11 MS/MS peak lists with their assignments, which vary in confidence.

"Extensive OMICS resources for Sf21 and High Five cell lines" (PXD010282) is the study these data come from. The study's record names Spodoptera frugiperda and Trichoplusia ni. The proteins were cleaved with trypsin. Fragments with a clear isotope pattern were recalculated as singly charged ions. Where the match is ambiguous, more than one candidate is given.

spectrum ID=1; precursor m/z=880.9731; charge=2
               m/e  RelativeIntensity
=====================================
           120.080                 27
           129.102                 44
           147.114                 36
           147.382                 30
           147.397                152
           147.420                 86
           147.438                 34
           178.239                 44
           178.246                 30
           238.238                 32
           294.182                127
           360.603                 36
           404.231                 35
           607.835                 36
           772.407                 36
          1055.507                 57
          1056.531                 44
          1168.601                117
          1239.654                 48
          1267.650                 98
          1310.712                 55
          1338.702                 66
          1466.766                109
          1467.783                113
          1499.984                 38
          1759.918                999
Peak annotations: no assignments
What it could be: unassigned

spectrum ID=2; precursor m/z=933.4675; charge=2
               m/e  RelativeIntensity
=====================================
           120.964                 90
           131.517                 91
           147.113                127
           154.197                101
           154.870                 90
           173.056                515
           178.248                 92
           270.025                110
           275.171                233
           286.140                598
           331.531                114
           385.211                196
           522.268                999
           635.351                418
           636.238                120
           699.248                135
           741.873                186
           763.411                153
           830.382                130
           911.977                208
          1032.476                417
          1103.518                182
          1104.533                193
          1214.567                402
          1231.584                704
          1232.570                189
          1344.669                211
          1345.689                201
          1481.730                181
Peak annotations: no assignments
What it could be: unknown

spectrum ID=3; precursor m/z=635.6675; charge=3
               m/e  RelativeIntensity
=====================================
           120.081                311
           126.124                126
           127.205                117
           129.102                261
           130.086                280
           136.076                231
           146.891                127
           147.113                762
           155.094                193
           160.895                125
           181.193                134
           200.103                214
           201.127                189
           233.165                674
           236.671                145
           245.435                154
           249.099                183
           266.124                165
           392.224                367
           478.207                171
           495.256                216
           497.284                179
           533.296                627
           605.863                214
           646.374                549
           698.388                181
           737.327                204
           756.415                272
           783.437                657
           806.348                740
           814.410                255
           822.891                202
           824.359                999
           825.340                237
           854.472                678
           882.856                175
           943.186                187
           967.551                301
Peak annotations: no assignments
What it could be: not identified

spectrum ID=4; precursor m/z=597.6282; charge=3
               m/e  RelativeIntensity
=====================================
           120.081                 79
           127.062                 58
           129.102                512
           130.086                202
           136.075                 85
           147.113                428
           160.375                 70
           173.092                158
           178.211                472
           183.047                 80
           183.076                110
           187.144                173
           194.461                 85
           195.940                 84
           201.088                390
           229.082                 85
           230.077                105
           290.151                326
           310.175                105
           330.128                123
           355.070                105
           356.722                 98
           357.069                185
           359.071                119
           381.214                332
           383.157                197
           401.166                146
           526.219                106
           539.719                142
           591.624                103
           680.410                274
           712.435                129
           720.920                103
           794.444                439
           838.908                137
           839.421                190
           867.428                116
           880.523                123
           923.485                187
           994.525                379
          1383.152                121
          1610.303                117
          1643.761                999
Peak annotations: no assignments
What it could be: unassigned

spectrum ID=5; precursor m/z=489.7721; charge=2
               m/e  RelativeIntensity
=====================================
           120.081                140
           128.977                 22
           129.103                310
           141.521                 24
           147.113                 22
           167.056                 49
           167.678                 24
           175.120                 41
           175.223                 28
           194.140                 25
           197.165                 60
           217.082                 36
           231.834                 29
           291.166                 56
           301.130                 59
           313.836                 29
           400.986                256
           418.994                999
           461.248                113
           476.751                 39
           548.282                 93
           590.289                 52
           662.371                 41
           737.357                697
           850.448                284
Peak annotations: 120.08 -> immonium F | 175.12 -> y1 | 461.25 -> y4 | 590.29 -> y5 | 737.36 -> y6 | 850.45 -> y7
What it could be:
1) KIFETANR, high
Mods: none | Calculated mass: 977.5294 Da | Explained intensity: 38% | Bonds covered: 5 of 7 | Stretches of unproven order: T5-N7

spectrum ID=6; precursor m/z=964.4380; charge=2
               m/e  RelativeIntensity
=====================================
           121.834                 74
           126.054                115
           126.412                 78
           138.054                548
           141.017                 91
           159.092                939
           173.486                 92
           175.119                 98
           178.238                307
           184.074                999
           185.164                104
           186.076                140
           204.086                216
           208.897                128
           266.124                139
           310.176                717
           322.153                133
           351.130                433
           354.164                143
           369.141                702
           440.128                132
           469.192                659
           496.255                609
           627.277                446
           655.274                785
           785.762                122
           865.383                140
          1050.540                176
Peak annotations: no assignments
What it could be: none found

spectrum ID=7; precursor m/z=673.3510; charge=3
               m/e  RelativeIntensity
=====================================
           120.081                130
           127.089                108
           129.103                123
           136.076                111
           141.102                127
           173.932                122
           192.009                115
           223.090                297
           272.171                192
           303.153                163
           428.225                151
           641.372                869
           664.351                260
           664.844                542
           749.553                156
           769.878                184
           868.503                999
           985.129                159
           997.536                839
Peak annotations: no assignments
What it could be: unidentified

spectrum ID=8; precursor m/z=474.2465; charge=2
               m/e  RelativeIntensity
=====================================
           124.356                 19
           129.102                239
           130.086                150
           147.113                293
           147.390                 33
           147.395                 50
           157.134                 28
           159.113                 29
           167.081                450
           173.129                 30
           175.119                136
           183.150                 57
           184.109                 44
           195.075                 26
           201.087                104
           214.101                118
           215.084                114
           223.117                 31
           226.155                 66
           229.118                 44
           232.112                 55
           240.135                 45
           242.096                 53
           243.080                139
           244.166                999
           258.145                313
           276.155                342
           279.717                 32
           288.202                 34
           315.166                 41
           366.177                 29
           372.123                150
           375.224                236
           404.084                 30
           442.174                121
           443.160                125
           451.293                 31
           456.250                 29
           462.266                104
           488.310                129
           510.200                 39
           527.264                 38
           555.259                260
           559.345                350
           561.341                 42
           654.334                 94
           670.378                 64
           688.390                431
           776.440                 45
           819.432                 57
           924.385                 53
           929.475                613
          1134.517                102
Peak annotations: 129.10 -> y1-H2O | 130.09 -> y1-NH3 | 147.11 -> y1 | 201.09 -> EA internal | 229.12 -> VE internal | 232.11 -> a2 | 242.10 -> b2-H2O | 243.08 -> b2-NH3 | 258.15 -> y2-H2O | 276.16 -> y2 | 372.12 -> b3-NH3 | 375.22 -> y3 | 442.17 -> b4-H2O | 443.16 -> b4-NH3 | 488.31 -> y4 | 555.26 -> b5-H2O | 559.35 -> y5 | 654.33 -> b6-H2O | 670.38 -> y6-H2O | 688.39 -> y6 | 819.43 -> y7
What it could be:
1) QMEALVEK, very high
Mods: none | Calculated mass: 946.4794 Da | Explained intensity: 51% | Bonds covered: 7 of 7 | Stretches of unproven order: none

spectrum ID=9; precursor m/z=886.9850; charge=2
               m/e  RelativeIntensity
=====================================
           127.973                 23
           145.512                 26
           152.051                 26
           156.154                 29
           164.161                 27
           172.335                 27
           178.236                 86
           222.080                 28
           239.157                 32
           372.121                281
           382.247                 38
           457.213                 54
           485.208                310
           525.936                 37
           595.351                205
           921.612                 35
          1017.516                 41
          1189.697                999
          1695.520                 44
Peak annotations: no assignments
What it could be: unassigned

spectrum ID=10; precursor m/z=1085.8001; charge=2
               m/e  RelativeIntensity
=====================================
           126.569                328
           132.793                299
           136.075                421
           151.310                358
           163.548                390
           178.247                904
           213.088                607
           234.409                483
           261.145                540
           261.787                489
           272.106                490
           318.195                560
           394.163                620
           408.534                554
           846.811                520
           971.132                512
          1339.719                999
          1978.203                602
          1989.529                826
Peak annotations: no assignments
What it could be: unassigned

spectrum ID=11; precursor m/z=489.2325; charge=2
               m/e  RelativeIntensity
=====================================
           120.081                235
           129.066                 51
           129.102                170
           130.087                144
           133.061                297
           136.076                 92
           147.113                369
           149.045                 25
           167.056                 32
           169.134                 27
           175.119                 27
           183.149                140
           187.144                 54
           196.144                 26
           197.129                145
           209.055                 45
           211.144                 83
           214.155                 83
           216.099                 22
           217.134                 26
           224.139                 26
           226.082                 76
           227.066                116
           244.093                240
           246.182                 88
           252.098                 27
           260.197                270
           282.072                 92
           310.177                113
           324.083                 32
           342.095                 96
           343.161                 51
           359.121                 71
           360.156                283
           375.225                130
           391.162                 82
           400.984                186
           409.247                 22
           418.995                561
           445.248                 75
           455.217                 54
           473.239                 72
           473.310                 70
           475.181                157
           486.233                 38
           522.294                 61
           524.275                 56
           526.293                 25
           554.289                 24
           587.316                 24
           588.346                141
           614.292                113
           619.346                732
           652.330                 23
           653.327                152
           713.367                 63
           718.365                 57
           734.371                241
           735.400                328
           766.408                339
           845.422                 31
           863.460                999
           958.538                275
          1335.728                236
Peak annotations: 120.08 -> immonium F | 129.10 -> y1-H2O | 130.09 -> y1-NH3 | 147.11 -> y1 | 216.10 -> a2 | 226.08 -> b2-H2O | 227.07 -> b2-NH3 | 244.09 -> b2 | 260.20 -> y2 | 310.18 -> y5++ | 342.10 -> b3-NH3 | 359.12 -> b3 | 360.16 -> DPF internal | 375.23 -> y3 | 473.24 -> PFDI internal | 475.18 -> DPFD internal | 522.29 -> y4 | 619.35 -> y5 | 734.37 -> y6
What it could be:
1) DQDPFDIK, very high
Mods: none | Calculated mass: 976.4502 Da | Explained intensity: 40% | Bonds covered: 6 of 7 | Stretches of unproven order: D1-Q2